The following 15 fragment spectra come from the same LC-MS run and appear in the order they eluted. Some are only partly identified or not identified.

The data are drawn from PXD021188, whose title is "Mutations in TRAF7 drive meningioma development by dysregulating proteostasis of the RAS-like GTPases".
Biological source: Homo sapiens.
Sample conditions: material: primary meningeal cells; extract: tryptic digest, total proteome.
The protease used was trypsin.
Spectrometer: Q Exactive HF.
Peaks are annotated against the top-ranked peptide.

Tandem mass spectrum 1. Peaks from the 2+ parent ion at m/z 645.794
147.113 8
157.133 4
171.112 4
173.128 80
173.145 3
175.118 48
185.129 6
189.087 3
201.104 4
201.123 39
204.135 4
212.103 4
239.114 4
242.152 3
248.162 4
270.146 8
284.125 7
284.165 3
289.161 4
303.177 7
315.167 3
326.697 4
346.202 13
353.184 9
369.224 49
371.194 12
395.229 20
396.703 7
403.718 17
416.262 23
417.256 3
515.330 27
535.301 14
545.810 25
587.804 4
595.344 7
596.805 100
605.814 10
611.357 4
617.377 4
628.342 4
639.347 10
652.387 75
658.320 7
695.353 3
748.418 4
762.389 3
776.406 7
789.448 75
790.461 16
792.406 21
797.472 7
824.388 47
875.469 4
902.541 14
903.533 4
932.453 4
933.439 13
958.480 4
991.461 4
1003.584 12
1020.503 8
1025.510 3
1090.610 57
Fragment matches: no assignments
Candidates, best first: unidentified
Part of the spectrum fits: TVSTLHHVLQR, charge 2, m/z 645.86; its peaks: y1 175.12, b2 201.12, y2 303.18, y3 416.26, y4 515.33, b6 639.35, y5 652.39, b7 776.41, y6 789.45, b8 875.47, y8 1003.58, y9 1090.61

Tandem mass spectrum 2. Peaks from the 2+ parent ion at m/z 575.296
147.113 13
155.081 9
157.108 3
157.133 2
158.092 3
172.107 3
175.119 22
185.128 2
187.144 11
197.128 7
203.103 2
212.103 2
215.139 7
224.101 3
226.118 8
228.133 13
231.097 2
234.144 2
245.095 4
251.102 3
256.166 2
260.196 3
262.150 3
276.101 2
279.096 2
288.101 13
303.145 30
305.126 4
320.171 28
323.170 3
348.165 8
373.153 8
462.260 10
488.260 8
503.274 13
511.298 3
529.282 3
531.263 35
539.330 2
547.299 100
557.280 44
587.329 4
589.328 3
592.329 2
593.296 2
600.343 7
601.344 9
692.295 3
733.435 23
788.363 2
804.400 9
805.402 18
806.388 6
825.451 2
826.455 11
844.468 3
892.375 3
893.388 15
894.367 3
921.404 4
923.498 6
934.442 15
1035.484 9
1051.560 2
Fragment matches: no assignments
Candidates, best first: not identified

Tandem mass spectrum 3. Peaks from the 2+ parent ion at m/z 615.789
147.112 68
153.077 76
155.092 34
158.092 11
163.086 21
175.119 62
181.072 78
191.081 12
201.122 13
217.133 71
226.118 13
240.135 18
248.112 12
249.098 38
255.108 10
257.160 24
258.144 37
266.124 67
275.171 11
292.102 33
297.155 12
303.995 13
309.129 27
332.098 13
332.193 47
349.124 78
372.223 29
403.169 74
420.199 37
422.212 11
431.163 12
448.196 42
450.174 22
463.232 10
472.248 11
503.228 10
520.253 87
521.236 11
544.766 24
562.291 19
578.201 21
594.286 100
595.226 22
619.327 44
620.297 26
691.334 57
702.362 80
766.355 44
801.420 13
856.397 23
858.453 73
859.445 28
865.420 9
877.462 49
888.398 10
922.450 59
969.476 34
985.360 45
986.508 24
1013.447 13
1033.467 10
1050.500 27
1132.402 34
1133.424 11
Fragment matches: no assignments
Candidates, best first: no peptide assigned

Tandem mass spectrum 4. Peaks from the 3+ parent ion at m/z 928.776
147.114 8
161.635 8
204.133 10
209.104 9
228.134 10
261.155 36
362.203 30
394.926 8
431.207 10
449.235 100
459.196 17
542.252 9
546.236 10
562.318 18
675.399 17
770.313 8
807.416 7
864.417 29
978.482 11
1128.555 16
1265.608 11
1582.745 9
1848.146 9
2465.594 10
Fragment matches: no assignments
Candidates, best first: no confident match

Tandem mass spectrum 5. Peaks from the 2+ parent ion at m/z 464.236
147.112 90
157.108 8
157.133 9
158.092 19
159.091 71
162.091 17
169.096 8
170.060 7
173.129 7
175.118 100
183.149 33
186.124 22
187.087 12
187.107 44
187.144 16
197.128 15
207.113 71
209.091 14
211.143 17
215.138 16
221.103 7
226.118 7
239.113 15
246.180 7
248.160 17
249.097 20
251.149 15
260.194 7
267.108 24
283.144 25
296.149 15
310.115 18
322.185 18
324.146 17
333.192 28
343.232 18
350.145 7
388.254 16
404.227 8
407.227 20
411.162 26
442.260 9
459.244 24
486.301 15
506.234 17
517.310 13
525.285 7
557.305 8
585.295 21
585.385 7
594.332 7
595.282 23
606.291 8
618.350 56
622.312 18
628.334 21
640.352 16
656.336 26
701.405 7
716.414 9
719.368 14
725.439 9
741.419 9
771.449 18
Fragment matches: no assignments
Candidates, best first: no confident match

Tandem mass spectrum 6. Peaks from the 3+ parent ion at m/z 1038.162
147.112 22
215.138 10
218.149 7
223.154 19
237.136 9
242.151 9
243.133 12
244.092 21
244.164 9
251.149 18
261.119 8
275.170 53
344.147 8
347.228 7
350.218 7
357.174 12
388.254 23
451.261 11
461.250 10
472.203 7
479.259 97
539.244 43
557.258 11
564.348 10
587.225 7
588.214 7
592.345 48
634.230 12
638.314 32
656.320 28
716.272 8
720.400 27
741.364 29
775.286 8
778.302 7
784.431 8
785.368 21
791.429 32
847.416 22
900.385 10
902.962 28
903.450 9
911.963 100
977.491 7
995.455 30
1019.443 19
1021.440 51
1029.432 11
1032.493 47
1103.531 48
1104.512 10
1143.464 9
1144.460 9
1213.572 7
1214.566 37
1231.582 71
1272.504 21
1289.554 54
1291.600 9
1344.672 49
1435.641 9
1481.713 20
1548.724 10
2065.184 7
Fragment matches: no assignments
Candidates, best first: not identified

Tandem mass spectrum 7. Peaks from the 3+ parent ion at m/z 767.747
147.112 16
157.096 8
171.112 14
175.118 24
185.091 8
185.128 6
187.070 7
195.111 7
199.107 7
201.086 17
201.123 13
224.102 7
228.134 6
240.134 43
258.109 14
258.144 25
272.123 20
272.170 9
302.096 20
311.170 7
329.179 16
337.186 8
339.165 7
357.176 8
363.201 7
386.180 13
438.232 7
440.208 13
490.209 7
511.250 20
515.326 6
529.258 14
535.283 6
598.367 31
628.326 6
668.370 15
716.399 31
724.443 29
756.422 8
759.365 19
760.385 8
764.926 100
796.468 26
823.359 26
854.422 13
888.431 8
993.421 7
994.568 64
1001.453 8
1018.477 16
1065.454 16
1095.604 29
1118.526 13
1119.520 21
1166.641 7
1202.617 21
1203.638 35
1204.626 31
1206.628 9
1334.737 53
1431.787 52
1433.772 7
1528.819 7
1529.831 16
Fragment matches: no assignments
Candidates, best first: no peptide assigned
Part of the spectrum fits: GSLAEAVGSPPPAATPTPTPPTRK, charge 3, m/z 767.41; its peaks: y1 147.11, b3 258.14, b6 529.26, y5 598.37, b7 628.33, y7 796.47, y9 994.57, y13 1334.74, y14 1431.79

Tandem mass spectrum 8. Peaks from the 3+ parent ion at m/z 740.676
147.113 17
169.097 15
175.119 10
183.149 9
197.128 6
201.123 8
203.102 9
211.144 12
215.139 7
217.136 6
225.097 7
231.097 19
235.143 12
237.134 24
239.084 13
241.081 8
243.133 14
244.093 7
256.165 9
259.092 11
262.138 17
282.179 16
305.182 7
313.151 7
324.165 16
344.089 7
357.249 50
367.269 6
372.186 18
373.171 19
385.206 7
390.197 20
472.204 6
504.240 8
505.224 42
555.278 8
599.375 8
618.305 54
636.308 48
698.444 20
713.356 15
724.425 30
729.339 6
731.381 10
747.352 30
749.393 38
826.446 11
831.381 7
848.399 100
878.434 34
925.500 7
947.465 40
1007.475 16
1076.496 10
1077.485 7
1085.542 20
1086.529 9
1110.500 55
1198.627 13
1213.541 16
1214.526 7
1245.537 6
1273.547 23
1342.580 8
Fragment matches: no assignments
Candidates, best first: none found

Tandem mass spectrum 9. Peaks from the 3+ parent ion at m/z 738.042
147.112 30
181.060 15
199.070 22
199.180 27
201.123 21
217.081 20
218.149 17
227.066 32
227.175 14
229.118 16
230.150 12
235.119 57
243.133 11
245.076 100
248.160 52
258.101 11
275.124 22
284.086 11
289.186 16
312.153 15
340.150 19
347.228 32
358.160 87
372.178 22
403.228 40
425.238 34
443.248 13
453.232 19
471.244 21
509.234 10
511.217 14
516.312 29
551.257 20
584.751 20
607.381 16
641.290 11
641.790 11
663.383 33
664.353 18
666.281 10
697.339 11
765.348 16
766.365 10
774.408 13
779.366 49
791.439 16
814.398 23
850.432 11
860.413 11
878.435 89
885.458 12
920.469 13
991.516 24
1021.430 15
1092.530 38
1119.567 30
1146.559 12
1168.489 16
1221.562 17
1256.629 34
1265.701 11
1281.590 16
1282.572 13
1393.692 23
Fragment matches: no assignments
Candidates, best first: none found

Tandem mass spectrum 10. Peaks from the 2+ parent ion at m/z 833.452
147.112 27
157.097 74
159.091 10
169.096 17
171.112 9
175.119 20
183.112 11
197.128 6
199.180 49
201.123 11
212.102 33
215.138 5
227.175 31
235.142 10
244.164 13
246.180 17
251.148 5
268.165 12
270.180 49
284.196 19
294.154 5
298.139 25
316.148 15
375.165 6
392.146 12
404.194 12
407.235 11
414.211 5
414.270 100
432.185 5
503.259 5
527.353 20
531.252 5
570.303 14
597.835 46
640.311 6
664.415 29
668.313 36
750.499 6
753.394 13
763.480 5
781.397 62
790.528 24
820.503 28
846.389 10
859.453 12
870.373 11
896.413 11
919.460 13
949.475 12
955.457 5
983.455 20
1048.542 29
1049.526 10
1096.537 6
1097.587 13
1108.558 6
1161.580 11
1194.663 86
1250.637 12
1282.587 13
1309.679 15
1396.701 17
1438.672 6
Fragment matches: no assignments
Candidates, best first: unknown

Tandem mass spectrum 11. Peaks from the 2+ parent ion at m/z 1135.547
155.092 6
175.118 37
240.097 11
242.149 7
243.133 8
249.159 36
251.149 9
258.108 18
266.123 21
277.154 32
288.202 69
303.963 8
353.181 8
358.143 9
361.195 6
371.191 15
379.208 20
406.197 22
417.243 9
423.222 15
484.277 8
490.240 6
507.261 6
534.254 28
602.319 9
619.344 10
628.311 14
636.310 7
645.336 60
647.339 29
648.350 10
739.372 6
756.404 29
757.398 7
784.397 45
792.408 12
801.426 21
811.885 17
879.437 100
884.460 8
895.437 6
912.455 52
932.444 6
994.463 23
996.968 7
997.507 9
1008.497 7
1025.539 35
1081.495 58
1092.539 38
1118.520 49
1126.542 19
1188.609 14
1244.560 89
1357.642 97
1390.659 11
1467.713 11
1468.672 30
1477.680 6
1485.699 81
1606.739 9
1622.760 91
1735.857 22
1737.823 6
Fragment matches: no assignments
Candidates, best first: unassigned

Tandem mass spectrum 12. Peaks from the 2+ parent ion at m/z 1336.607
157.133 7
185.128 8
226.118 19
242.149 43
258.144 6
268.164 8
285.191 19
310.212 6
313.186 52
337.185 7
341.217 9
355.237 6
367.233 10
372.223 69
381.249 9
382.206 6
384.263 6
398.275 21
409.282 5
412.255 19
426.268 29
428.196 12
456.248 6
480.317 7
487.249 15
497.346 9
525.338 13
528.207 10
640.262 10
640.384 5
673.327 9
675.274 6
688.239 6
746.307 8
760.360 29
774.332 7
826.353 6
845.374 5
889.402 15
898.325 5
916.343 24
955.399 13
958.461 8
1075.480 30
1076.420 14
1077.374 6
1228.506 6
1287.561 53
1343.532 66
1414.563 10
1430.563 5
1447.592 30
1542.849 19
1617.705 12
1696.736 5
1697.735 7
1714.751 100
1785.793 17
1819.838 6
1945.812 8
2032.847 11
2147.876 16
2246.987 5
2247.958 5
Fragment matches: no assignments
Candidates, best first: none found

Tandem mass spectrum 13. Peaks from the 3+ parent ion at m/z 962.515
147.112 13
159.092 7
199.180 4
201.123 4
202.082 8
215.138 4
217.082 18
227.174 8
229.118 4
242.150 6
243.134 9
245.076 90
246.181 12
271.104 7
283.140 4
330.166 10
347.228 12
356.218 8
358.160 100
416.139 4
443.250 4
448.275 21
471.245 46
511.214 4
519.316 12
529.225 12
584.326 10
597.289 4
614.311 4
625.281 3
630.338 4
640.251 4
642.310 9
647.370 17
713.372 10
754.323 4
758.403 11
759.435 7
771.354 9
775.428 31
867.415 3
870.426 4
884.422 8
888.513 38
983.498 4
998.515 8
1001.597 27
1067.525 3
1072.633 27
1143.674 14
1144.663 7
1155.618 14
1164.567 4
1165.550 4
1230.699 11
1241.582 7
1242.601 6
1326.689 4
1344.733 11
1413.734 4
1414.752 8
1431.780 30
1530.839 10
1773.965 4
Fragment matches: no assignments
Candidates, best first: not identified

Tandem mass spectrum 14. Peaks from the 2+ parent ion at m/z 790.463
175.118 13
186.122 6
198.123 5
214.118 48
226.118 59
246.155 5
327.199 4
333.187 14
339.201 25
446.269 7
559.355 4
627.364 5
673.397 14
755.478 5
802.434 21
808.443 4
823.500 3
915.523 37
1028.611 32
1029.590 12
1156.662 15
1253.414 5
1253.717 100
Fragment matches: no assignments
Candidates, best first: unknown

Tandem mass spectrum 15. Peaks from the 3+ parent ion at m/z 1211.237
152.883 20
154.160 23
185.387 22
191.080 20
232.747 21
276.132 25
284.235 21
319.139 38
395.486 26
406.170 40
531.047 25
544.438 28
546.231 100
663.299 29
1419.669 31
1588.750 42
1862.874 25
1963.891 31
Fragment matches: no assignments
Candidates, best first: unassigned